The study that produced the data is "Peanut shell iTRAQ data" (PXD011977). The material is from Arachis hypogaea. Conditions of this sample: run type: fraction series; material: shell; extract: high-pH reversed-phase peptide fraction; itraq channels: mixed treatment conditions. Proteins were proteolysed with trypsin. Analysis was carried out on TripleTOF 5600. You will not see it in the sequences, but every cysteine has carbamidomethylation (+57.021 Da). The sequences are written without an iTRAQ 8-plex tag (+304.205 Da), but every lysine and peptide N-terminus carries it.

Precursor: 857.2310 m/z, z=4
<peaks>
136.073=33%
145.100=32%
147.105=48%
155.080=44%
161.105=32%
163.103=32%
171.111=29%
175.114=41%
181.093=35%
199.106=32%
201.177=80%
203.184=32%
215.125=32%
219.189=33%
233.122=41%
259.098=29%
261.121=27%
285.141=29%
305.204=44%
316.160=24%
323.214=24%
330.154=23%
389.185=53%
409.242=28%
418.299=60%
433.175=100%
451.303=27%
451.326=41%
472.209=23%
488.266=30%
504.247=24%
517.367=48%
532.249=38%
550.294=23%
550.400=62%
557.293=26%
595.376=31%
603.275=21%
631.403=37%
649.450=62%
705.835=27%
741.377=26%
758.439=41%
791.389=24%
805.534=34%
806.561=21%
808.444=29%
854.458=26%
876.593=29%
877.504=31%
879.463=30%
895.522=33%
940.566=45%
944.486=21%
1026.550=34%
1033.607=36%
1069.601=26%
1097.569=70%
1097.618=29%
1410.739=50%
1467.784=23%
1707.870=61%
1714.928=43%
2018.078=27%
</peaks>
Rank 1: RM[Oxidation]EAAFAPTDSPLPTIPGYDVAGVVVK, probability 90%
Modified residues: oxidation on M2 | Calculated monoisotopic mass: 3424.8526 Da | Cleavages seen: 9 of 26 | Taxon: Arachis hypogaea | Observed mass: 3424.895 Da | Order taken from the database: R1-A4, P8-L13, P14-V21, G23-V24
Marked peaks: {"b7": 1097.569, "y3": 649.450, "b13": 1707.870, "y1": 451.326, "y5": 805.534, "b6": 1026.550, "b5": 879.463, "y6": 876.593, "b4": 808.444, "b4-NH3": 791.389, "b15-H2O(2+)": 944.486}